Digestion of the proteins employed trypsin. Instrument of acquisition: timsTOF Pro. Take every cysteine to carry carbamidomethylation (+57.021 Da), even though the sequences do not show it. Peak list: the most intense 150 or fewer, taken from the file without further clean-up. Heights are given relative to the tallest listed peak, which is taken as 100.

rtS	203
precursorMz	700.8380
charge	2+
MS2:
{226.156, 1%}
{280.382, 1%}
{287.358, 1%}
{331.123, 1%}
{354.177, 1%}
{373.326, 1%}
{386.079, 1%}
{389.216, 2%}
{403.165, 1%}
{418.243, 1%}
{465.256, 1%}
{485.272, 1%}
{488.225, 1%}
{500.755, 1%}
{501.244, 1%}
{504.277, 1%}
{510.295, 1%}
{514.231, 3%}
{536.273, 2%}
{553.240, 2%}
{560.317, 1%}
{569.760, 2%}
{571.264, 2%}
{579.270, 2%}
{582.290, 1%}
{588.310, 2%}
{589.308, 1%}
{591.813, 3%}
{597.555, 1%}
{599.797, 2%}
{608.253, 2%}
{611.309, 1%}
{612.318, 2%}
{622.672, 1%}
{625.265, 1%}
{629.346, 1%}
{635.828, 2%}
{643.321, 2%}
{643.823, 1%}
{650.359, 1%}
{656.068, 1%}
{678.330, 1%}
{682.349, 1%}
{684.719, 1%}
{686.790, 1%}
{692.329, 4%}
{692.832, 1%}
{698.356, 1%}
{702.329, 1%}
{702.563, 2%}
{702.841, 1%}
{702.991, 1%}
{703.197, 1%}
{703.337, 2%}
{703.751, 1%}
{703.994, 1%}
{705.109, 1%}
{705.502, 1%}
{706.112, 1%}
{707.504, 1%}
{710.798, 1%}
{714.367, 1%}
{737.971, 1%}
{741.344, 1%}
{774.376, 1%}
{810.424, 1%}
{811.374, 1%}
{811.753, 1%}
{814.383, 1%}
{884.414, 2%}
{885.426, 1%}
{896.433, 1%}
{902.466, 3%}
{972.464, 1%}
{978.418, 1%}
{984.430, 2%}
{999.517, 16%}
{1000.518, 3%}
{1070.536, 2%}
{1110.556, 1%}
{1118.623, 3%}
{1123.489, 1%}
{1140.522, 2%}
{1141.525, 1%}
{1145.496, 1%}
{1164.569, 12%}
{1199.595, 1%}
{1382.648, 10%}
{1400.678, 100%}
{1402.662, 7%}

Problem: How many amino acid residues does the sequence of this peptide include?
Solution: 13 residues long.

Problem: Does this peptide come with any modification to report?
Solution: No modifications to list.

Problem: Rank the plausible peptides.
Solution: DSQAPKADAQQNK, probability 0.99

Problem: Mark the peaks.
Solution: 331.123: b(3)+, 389.216: y(3)+, 588.310: y(5)+, 589.308: y(5)+ M+1, 643.321: y(12)++, 643.823: y(12)++ M+1, 692.329: precursor-NH3++, 692.832: precursor-NH3++ M+1, 698.356: b(7)+, 703.337: y(6)+, 774.376: y(7)+, 884.414: b(9)+, 902.466: y(8)+, 999.517: y(9)+, 1000.518: y(9)+ M+1, 1070.536: y(10)+, 1123.489: b(11)-NH3+, 1140.522: b(11)+, 1141.525: b(11)+ M+1, 1400.678: precursor+

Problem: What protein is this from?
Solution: Immunoglobulin G-binding protein A (spa, P38507, Staphylococcus aureus), residues 87 to 99.

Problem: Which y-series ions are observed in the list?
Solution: y3, y5, y6, y7, y8, y9, y10 and y12.

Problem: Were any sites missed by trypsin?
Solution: Missed sites: 1, after K6.